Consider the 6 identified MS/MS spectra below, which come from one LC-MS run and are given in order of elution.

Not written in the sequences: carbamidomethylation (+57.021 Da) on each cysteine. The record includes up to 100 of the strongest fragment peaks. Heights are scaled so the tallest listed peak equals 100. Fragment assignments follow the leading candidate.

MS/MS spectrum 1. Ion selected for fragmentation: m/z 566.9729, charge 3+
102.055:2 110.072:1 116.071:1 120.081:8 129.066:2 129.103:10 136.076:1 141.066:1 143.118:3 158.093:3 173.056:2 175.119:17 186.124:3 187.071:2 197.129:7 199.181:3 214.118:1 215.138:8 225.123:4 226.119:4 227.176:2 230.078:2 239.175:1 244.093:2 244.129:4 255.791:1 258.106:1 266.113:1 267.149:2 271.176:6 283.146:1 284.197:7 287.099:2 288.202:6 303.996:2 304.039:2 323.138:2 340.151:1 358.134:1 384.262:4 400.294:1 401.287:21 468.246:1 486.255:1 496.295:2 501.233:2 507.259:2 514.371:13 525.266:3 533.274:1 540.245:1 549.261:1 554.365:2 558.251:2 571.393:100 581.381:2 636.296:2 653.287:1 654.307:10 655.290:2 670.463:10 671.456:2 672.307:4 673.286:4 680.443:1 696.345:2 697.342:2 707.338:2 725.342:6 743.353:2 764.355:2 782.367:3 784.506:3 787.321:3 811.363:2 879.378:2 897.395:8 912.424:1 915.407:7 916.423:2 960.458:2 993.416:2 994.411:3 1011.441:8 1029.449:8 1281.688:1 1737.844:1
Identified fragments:
a1 102.055
internal AG 129.066
y1-NH3 158.093
internal GD 173.056
y1 175.119
internal KG 186.124
internal GE 187.071
internal IL-CO 199.181
internal NV 214.118
a2 215.138
b2-H2O 225.123
internal IL 227.176
internal DN 230.078
internal AGD 244.093
internal DK 244.129
internal GEA 258.106
y2-NH3 271.176
internal GIL 284.197
internal GDN 287.099
y2 288.202
b3-H2O 340.151
internal AGDN 358.134
y3-NH3 384.262
y3 401.287
b4-H2O 468.246
b4 486.255
y4 514.371
b5-H2O 525.266
y5-NH3 554.365
y5 571.393
b6-H2O 654.307
b6-NH3 655.290
y6 670.463
b7-H2O 725.342
b7 743.353
b8-H2O 782.367
y7 784.506
b9-H2O 897.395
b9 915.407
b10-H2O 1011.441
b10 1029.449
Possible peptides: {"ELDKGEAGDNVGILLR": 0.99}

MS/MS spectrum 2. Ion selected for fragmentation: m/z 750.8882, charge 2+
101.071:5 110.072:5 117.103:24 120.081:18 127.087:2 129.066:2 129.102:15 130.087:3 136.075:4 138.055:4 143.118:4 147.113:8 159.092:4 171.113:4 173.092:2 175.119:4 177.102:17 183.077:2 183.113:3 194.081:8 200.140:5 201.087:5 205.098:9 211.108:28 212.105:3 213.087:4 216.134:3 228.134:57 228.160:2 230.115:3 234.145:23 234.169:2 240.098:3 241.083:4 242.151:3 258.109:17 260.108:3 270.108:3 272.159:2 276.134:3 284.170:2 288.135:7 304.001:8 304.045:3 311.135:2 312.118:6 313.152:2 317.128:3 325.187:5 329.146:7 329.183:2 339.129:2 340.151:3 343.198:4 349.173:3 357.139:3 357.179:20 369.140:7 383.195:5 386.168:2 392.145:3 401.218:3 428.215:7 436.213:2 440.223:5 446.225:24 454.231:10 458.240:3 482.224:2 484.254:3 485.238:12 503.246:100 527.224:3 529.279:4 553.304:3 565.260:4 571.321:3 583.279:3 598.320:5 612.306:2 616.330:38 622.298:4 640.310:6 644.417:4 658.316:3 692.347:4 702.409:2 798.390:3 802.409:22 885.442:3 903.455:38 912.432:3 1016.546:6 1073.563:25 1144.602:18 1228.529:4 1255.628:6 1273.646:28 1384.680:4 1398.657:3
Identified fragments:
Q immonium 101.071
internal AG 129.066
y1-H2O 129.102
y1-NH3 130.087
internal GI-CO 143.118
y1 147.113
W immonium 159.092
internal GI 171.113
internal EA-CO 173.092
internal EA-H2O 183.077
a2 200.140
internal EA 201.087
b2-NH3 211.108
internal PD 213.087
y2-H2O 216.134
b2 228.134
internal QE-CO 230.115
y2 234.145
internal QE-H2O 240.098
internal AGI 242.151
internal QE 258.109
internal GPD 270.108
internal GIT 272.159
internal TW 288.135
internal QEA-H2O 311.135
internal QEA 329.146
a3 329.183
b3-NH3 340.151
internal AGIT 343.198
y3 349.173
internal GPDS 357.139
b3 357.179
internal IGPD 383.195
internal QEAG 386.168
internal ITW 401.218
b4 428.215
y4 446.225
internal GITW 458.240
b5 485.238
y5 503.246
b6 598.320
y6 616.330
y13-H2O(2+) 692.347
y7 802.409
b8 885.442
y8 903.455
y9 1016.546
y10 1073.563
y11 1144.602
y12-H2O 1255.628
y12 1273.646
y13-NH3 1384.680
Possible peptides: {"VQEAGITWIGPDSK": 0.99}

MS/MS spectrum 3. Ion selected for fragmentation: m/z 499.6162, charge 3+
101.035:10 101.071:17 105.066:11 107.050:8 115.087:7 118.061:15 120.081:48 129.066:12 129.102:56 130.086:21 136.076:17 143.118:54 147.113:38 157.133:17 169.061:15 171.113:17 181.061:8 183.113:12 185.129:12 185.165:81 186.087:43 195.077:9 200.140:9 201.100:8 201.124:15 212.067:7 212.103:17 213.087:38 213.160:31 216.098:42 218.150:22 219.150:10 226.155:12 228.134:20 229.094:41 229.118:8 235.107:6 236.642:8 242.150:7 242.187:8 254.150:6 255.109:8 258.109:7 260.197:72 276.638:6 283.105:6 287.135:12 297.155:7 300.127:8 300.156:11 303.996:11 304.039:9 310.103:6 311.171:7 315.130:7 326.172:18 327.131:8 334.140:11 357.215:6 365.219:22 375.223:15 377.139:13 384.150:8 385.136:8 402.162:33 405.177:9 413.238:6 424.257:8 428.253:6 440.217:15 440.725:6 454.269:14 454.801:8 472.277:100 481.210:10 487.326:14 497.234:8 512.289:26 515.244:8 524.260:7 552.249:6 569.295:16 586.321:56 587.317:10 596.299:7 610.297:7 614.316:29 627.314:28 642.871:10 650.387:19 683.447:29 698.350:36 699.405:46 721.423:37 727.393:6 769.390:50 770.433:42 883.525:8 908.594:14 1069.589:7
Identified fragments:
Q immonium 101.071
y1-H2O 129.102
y1-NH3 130.086
y1 147.113
a2 185.165
b2 213.160
y4(2+) 236.642
y2-H2O 242.187
y2 260.197
internal SQA 287.135
internal ADL 300.156
internal QAD 315.130
internal PDL 326.172
internal NPD 327.131
y3-H2O 357.215
y3 375.223
internal SQAD 402.162
internal DLAL 413.238
b4 428.253
internal LNPD 440.217
y4-H2O 454.269
y4 472.277
y5-NH3 569.295
y5 586.321
b6-H2O 596.299
b6 614.316
y6 699.405
b7 727.393
y7 770.433
y8 883.525
y10 1069.589
Possible peptides: {"LVSQADLALNPDLK": 0.99}

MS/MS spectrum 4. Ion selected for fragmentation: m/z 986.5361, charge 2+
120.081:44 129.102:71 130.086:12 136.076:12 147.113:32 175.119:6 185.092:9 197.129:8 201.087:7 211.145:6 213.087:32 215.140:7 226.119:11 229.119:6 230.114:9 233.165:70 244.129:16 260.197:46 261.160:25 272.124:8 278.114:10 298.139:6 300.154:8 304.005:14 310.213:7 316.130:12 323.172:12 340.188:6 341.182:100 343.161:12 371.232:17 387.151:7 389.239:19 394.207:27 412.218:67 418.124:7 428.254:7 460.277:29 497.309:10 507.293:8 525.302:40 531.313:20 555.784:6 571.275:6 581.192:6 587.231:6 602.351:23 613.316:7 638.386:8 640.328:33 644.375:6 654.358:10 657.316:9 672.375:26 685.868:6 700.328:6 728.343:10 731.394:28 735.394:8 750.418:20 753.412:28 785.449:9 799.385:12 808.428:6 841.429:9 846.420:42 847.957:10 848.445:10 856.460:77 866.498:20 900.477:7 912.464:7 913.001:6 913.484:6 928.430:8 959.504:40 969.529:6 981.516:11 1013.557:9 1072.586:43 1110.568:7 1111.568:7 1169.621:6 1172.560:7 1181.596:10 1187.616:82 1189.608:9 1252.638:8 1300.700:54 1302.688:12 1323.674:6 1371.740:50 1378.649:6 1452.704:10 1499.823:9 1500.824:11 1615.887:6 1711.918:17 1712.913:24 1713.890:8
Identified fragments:
F immonium 120.081
y1-H2O 129.102
y1-NH3 130.086
y1 147.113
internal PD-CO 185.092
internal EA 201.087
internal LP 211.145
internal PD 213.087
internal ID 229.119
a2 233.165
internal DK 244.129
y2 260.197
b2 261.160
internal EAA 272.124
internal AID 300.154
internal PDK 341.182
internal EAAA 343.161
y3-H2O 371.232
internal DEAA 387.151
y3 389.239
internal PDKA 412.218
y4 460.277
internal PDKAI 525.302
y5 531.313
y6 602.351
internal PDKAID 640.328
a6 644.375
b6-H2O 654.358
b6 672.375
b12(2+) 685.868
y7 731.394
y14(2+) 750.418
b7 785.449
y8 846.420
y16(2+) 856.460
b8 900.477
y17(2+) 913.001
b17(2+) 913.484
y9 959.504
b9 1013.557
y10 1072.586
y11 1187.616
y12 1300.700
y13 1371.740
y14 1499.823
y14 13C 1500.824
y16 1711.918
y16 13C 1712.913
Possible peptides: {"FLPDKAIDLIDEAAAELK": 0.99}

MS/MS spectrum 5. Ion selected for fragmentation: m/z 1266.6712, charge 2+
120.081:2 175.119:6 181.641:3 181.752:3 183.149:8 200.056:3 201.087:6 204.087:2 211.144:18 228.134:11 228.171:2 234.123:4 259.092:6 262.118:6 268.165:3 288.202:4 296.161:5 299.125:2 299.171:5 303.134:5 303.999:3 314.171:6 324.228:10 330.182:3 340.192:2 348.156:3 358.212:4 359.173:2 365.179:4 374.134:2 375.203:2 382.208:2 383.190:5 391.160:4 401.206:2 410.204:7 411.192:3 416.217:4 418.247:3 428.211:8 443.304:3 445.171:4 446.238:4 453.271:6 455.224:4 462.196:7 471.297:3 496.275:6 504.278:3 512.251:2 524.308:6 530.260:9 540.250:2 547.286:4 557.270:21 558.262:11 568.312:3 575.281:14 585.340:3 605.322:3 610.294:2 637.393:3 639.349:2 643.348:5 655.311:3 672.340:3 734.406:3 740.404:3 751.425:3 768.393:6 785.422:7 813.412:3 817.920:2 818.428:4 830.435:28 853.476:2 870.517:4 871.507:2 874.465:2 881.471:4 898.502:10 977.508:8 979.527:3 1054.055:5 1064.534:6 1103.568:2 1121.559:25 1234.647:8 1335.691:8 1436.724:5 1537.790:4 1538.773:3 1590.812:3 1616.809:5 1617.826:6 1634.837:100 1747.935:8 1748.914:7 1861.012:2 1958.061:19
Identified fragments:
F immonium 120.081
y1 175.119
internal PL-CO 183.149
b2 201.087
internal PL 211.144
internal LN 228.134
internal NF-CO 234.123
internal NF 262.118
y2 288.202
b3-H2O 296.161
internal ALN 299.171
b3 314.171
internal PLL 324.228
internal FPL 358.212
internal NFP 359.173
internal LNF 375.203
internal PTTT 401.206
b4-H2O 410.204
b4-NH3 411.192
b4 428.211
internal ALNF 446.238
internal FPLL 471.297
y4 504.278
a5 547.286
b5-H2O 557.270
b5-NH3 558.262
b5 575.281
y5 605.322
b6-NH3 655.311
b6 672.340
b7-NH3 768.393
b7 785.422
y7-NH3 813.412
y15(2+) 817.920
y15(2+) 13C 818.428
y7 830.435
y16(2+) 874.465
b8-NH3 881.471
b8 898.502
y8 977.508
y18(2+) 979.527
y9 1064.534
y10 1121.559
y11 1234.647
y12 1335.691
y13 1436.724
y14 1537.790
y15-H2O 1616.809
y15-NH3 1617.826
y15 1634.837
y16 1747.935
y17 1861.012
y18 1958.061
Possible peptides: {"EALNFPLLPTTTIGSFPQTSEIR": 0.99}

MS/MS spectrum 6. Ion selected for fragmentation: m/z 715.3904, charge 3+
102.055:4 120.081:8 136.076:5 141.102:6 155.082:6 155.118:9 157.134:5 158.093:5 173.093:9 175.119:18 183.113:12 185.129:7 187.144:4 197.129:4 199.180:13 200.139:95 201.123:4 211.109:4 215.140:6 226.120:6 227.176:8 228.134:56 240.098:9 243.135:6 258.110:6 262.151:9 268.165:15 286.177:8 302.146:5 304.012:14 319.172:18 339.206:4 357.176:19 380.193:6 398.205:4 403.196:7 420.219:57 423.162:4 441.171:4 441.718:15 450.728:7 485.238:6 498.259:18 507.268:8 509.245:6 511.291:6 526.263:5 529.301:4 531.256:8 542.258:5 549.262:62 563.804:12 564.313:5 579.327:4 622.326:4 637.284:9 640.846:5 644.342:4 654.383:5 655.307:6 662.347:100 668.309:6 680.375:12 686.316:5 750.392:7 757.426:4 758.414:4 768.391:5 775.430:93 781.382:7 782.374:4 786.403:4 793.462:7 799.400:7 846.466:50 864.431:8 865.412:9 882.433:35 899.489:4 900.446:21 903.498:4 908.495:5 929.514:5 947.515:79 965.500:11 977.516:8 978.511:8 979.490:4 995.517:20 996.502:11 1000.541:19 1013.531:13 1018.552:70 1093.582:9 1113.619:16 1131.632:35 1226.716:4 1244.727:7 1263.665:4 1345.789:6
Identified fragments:
E immonium 102.055
internal AT-H2O 155.082
internal IA-CO 157.134
y1-NH3 158.093
internal AT 173.093
y1 175.119
internal SL-H2O 183.113
internal IA 185.129
internal LT-CO 187.144
internal LT-H2O 197.129
a2 200.139
internal SL 201.123
b2-NH3 211.109
internal LT 215.140
b2 228.134
internal EQ-H2O 240.098
internal IE 243.135
internal EQ 258.110
y2 262.151
internal IAT-H2O 268.165
internal IAT 286.177
y3-NH3 302.146
y3 319.172
b3 357.176
y4-NH3 403.196
y4 420.219
b4 485.238
y5-H2O 531.256
b5 542.258
y5 549.262
y6-H2O 644.342
y6 662.347
b7 686.316
y7-H2O 757.426
y7-NH3 758.414
y7 775.430
b8-H2O 781.382
b8-NH3 782.374
b8 799.400
y8 846.466
b9-H2O 882.433
b9 900.446
y9-H2O 929.514
y9 947.515
b10-H2O 995.517
b10-NH3 996.502
y10-H2O 1000.541
b10 1013.531
y10 1018.552
y11-H2O 1113.619
y11 1131.632
y12-H2O 1226.716
y12 1244.727
Possible peptides: {"NIEQGGSLTIIATALIETGSR": 0.99}
Probably co-isolated: ILENALIIGLGAGDITYQLR (3+), giving b2 227.176, y4 579.327, b6 654.383, y5 680.375, y6 793.462, y8 965.500, y12 1263.665

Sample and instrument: This one is from Helicobacter cinaedi CCUG 18818 = ATCC BAA-847. Experimental condition: strain: ATCC BAA-847. Digestion was done with trypsin. Measurements were performed with Q Exactive HF as the instrument.